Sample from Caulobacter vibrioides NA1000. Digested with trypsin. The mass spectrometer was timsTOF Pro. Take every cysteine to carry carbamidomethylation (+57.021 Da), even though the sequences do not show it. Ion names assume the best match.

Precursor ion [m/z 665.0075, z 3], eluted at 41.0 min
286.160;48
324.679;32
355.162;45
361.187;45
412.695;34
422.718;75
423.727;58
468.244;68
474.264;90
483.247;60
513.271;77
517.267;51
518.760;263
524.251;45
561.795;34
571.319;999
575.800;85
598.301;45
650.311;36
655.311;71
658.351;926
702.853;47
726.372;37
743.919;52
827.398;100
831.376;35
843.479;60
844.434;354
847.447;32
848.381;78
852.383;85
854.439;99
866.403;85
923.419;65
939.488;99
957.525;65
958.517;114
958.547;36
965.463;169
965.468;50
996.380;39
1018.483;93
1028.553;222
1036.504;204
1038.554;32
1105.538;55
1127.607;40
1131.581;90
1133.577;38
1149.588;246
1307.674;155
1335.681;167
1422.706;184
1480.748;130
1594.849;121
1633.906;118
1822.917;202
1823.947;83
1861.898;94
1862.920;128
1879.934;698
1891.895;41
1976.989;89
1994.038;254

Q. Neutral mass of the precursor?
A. Neutral mass = 3 × (m/z − 1.00728) = 1992.001 Da.

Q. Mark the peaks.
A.
* 286.160 = y5++
* 361.187 = y3+
* 422.718 = y7++
* 474.264 = y4+
* 483.247 = b9++
* 513.271 = b5+
* 518.760 = b10++
* 571.319 = y5+
* 658.351 = y6+
* 702.853 = b13-H2O++
* 827.398 = y7-NH3+
* 844.434 = y7+
* 848.381 = b8-H2O+
* 854.439 = y15++
* 866.403 = b8+
* 939.488 = y8-H2O+
* 957.525 = y8+
* 965.468 = b9+
* 1018.483 = b10-H2O+
* 1028.553 = y9+
* 1036.504 = b10+
* 1127.607 = y10+
* 1131.581 = b11-H2O+
* 1149.588 = b11+
* 1307.674 = a12+
* 1335.681 = b12+
* 1422.706 = b13+
* 1480.748 = y13+
* 1822.917 = y16+
* 1861.898 = y17-H2O+
* 1862.920 = y17-NH3+
* 1879.934 = y17+

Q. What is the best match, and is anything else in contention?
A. LGDNLTDHVALWSPLGER (prob. 0.99)

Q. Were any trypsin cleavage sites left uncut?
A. Missed sites: 0.

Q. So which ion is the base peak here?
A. m/z 571.319 represents y5+, namely the last 5 residues (PLGER), charge 1+.

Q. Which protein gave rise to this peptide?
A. histidine kinase (CCNA_02587, A0A0H3CAX2), residues 107 to 124.